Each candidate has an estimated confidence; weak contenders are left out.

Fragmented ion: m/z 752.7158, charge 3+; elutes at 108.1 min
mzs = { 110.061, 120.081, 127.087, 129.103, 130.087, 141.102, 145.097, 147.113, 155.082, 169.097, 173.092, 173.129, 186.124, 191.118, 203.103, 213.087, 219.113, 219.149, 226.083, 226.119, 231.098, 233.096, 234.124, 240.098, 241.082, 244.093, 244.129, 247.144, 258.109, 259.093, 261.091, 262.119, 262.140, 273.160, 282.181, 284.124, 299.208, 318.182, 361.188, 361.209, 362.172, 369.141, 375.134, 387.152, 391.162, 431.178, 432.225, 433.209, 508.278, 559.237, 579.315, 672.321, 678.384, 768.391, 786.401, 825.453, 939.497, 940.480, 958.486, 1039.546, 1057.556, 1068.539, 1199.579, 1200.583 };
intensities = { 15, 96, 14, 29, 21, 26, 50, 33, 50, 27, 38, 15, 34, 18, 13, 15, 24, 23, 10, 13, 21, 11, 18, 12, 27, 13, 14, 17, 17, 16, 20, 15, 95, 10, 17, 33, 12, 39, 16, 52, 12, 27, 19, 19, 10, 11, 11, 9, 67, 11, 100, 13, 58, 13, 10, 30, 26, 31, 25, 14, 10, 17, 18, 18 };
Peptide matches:
* ATEEQLK(+57.02)TVMENFVAFVDK (prob. 0.75)
Neutral mass: 2255.126 Da
Fragment ions:
120.081	imm F
129.103	y1-H2O
130.087	y1-NH3
145.097	a2
147.113	y1
155.082	b2-H2O
173.092	b2
191.118	int AF-CO
203.103	int TE-CO
213.087	int TE-H2O
219.113	int AF
219.149	int FV-CO
226.083	int EN-H2O
231.098	int TE
233.096	int ME-CO
234.124	int NF-CO
240.098	int EQ-H2O
241.082	int EE-H2O
244.093	int EN
244.129	y2-H2O
247.144	int FV
258.109	int EQ
259.093	int EE
261.091	int ME
262.119	int NF
262.140	y2
284.124	b3-H2O
299.208	int LK(+57.02)
318.182	int FVA
361.188	int NFV
361.209	y3
362.172	int FVD
369.141	int EEQ-H2O
375.134	int MEN
387.152	int EEQ
391.162	int ENF
431.178	b4
432.225	int NFVA
433.209	int AFVD
508.278	y4
559.237	b5
579.315	y5
672.321	b6
678.384	y6
825.453	y7
939.497	y8
940.480	b8-H2O
958.486	b8
1039.546	b9-H2O
1057.556	b9
1068.539	y9
1199.579	y10
1200.583	y10 isotope

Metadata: Organism(s): Mus musculus. Proteomic comparison of isolated lung alveolar type 2 cells from postnatal day 21 mice. Mice carry the surfactant protein C I73T knock-in mutation, with or without AT2-specific Emc3 deletion, and are compared with controls. The aim is to see how Emc3 loss changes the proteome altered by the mutation. Conditions of this sample: strain: C57BL/6J; material: isolated lung alveolar type 2 cells; genotype: Sftpc I73T knock-in (I73T/CreERT). Enzymatic digestion was performed using trypsin. Instrument used: Q Exactive HF. Fragmentation used: HCD.